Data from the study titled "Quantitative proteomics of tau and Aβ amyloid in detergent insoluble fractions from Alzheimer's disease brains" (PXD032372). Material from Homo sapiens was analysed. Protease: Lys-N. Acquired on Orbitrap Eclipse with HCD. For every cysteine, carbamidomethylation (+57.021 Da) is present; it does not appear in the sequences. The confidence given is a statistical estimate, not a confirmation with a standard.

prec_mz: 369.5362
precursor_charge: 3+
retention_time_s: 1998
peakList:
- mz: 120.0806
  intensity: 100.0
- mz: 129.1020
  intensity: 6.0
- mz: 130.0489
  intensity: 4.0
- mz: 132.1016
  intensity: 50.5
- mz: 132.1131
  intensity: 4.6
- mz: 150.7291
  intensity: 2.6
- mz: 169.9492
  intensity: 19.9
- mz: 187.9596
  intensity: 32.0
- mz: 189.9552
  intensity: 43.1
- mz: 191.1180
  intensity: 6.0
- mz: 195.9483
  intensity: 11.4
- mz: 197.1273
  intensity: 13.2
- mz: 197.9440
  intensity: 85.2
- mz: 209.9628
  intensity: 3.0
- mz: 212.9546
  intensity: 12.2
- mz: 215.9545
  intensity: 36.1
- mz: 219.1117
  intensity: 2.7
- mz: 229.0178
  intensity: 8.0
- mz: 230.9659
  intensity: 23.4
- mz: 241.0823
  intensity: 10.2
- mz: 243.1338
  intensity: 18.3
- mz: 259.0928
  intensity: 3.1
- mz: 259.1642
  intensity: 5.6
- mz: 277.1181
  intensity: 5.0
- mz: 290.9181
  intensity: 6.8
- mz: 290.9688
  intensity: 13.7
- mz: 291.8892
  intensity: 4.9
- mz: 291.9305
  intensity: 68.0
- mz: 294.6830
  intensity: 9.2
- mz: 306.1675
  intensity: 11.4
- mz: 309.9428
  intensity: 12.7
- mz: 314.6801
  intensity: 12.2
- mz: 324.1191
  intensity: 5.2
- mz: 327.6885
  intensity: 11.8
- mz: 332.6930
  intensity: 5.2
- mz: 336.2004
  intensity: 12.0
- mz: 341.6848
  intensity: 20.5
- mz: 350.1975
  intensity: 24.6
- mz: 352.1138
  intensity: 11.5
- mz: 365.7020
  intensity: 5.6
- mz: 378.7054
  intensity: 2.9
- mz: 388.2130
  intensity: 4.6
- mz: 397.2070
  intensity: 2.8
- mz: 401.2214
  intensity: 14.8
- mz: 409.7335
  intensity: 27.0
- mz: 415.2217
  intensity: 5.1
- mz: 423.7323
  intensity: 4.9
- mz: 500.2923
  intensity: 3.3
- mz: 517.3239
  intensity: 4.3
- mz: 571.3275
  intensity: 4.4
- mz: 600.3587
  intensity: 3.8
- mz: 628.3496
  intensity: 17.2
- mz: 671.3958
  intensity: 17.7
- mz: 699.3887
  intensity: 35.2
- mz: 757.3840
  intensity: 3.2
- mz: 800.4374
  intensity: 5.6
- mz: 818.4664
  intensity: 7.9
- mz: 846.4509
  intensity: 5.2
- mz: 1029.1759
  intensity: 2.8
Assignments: 132.1016 -> y1 +L | 500.2923 -> b5 | 628.3496 -> b6 +Q | 314.6801 -> b6(2+) | 699.3887 -> b7 +A | 350.1975 -> b7(2+) | 846.4509 -> b8 +F | 423.7323 -> b8(2+) | 243.1338 -> y2-18 | 306.1675 -> b6-17(2+) | 341.6848 -> b7-17(2+) | 415.2217 -> b8-17(2+) | 600.3587 -> a6 | 671.3958 -> a7 | 818.4664 -> a8 | 120.0806 -> immonium F
Plausible peptides:
1. KRASGQAFEL (0.99)
Theoretical neutral mass: 1105.5880 Da
Share of listed intensity explained: 37%
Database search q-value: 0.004
Specificity: one end was not made by the enzyme